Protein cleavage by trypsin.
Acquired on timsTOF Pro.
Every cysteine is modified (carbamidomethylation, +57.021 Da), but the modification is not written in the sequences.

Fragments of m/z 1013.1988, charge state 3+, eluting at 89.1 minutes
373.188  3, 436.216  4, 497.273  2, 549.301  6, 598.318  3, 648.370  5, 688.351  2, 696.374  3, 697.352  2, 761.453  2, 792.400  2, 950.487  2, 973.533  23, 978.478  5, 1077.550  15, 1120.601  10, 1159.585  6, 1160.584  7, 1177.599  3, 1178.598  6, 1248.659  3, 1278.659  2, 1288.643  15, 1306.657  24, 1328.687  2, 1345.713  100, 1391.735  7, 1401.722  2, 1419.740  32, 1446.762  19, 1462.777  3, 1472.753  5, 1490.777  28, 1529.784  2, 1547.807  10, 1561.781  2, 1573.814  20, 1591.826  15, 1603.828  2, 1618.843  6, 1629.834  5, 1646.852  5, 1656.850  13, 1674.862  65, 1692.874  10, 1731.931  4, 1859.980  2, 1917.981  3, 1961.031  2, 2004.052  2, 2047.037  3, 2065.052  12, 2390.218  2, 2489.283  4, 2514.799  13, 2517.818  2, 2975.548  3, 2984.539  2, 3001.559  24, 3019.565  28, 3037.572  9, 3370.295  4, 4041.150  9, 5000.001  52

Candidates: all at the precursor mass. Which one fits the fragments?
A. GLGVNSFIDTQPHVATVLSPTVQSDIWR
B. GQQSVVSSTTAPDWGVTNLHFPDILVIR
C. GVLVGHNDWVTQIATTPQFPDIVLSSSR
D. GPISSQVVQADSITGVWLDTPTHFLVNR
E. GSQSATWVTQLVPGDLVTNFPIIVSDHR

Answer: C
How many b and y ions match? 1 for A, 1 for B, 27 for C, 3 for D and 2 for E.

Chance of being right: 0.99
Peak assignments:
  373.188 int(PQF)
  436.216 y4
  549.301 y5
  648.370 y6
  761.453 y7
  792.400 b8
  950.487 b18-H2O²⁺
  973.533 y9
  978.478 b9
  1077.550 b10
  1120.601 y10
  1160.584 b11-H2O
  1178.598 b11
  1248.659 y11
  1278.659 a12
  1288.643 b12-H2O
  1306.657 b12
  1328.687 y12-NH3
  1345.713 y12
  1401.722 b13-H2O
  1419.740 b13
  1446.762 y13
  1462.777 a14
  1490.777 b14
  1547.807 y14
  1573.814 b15-H2O
  1591.826 b15
  1618.843 y15
  1674.862 b16-H2O
  1692.874 b16
  1731.931 y16
  1859.980 y17
  1917.981 b18
  1961.031 y18
  2047.037 b19-H2O
  2065.052 b19
  2390.218 b22
  2489.283 b23
  3037.572 precursor